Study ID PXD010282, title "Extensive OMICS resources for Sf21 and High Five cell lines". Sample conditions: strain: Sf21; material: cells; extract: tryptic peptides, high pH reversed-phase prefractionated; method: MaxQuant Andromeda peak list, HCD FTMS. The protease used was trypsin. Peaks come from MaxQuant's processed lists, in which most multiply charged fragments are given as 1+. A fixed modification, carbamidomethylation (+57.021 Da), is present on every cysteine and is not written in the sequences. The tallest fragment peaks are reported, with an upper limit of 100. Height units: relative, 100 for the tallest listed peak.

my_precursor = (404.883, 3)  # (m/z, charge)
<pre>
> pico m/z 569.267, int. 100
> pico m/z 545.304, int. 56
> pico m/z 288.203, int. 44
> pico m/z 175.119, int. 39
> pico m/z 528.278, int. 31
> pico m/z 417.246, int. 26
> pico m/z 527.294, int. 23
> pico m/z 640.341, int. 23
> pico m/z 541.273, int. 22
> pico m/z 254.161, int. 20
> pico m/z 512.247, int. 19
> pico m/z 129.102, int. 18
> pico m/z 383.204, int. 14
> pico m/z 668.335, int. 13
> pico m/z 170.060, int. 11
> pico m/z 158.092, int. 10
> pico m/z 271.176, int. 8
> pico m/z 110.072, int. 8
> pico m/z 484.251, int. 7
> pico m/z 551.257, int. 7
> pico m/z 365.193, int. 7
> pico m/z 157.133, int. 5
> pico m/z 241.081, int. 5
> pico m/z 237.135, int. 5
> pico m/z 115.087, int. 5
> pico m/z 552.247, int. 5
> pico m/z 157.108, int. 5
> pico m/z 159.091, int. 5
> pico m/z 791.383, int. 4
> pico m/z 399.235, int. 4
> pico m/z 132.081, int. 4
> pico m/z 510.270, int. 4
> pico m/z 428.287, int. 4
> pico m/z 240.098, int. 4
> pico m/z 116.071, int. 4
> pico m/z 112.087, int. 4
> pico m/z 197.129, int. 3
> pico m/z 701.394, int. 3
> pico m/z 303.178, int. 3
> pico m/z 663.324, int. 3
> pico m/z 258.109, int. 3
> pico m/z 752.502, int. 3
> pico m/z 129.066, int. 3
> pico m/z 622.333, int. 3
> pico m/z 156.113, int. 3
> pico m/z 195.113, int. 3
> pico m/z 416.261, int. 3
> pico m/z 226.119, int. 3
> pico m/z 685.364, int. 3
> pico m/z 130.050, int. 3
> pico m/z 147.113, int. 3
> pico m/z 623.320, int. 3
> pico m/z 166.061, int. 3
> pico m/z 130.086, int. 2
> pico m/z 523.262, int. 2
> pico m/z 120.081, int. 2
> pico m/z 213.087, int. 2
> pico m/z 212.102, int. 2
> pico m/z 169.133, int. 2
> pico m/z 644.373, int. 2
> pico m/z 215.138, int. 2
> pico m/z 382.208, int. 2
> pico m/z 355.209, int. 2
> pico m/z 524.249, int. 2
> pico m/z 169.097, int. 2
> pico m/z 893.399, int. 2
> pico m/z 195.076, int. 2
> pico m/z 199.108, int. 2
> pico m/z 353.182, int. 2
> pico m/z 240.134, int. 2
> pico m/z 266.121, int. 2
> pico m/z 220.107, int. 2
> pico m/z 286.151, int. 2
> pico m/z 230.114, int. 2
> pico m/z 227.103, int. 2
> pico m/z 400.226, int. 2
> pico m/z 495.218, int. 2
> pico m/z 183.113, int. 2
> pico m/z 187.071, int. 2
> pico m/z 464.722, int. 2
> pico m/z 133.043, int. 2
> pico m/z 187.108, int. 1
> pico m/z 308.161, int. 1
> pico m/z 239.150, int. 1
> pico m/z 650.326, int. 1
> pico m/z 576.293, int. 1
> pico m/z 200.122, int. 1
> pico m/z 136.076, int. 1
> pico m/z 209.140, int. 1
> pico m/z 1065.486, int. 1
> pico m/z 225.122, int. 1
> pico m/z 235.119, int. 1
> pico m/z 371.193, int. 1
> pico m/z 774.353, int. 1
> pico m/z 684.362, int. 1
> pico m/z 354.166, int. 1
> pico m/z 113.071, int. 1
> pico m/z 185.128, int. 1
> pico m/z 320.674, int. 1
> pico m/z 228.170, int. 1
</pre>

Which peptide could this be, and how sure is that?
* RPEEGVQELR, probability 0.99

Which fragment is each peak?
immonium R-NH3 = 112.087, y1-H2O = 157.108, y1-NH3 = 158.092, y1 = 175.119, int EG = 187.071, int PE-CO = 199.108, y3-H2O++ = 200.122, int PE = 227.103, int QE-CO = 230.114, b2-NH3 = 237.135, int QE-H2O = 240.098, b2 = 254.161, int QE = 258.109, y2-NH3 = 271.176, y2 = 288.203, int QEL-H2O = 353.182, a3 = 355.209, b3-H2O = 365.193, int QEL = 371.193, b3 = 383.204, y3-H2O = 399.235, y3 = 417.246, a4 = 484.251, b4-NH3 = 495.218, b4 = 512.247, y4-H2O = 527.294, y4-NH3 = 528.278, a5 = 541.273, y4 = 545.304, b5-H2O = 551.257, b5-NH3 = 552.247, b5 = 569.267, a6 = 640.341, y5 = 644.373, b6-H2O = 650.326, b6 = 668.335, y6-NH3 = 684.362, y6 = 701.394